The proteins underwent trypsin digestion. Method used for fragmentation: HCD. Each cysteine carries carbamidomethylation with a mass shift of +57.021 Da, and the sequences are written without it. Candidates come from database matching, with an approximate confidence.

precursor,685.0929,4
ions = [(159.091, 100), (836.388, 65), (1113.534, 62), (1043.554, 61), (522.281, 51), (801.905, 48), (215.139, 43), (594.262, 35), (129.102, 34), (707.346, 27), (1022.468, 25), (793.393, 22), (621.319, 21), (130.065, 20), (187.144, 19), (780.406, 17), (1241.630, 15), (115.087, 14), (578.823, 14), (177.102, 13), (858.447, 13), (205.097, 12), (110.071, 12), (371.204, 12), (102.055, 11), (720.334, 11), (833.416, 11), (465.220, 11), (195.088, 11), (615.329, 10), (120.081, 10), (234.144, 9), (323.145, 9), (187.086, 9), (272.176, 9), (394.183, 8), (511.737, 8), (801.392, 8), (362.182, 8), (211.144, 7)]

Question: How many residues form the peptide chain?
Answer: 24 residues in total.

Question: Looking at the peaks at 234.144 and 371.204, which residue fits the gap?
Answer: The observed gap, 137.060, agrees with the residue mass of histidine (H), 137.059.

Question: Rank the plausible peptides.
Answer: GHQAAEIEWLGFR[+0.9840]KPSQADMLHSK (confidence 0.90)

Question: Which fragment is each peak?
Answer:
immonium E 102.06
immonium H 110.07
immonium F 120.08
y1-H2O 129.10
immonium W 159.09
y3-H2O++ 177.10
b2 195.09
int. GF 205.10
y2 234.14
b3 323.15
int. GFR[+0.9840] 362.18
y3 371.20
b4 394.18
b5 465.22
b9++ 511.74
b6 594.26
y5 615.33
y11++ 621.32
b7 707.35
y14-NH3++ 793.39
y7 801.39
y14++ 801.91
b8 836.39
y15++ 858.45
b9 1022.47
y10 1113.53
y11 1241.63

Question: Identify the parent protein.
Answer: Ermin (ERMN, Q8TAM6), residues 151 to 174.

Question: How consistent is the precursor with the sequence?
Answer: We calculate m/z 685.0933, so the error is -0.6 ppm.

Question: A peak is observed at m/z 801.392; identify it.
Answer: The annotation at m/z 801.392 is y7, which stands for the last 7 residues (ADMLHSK), charge 1+.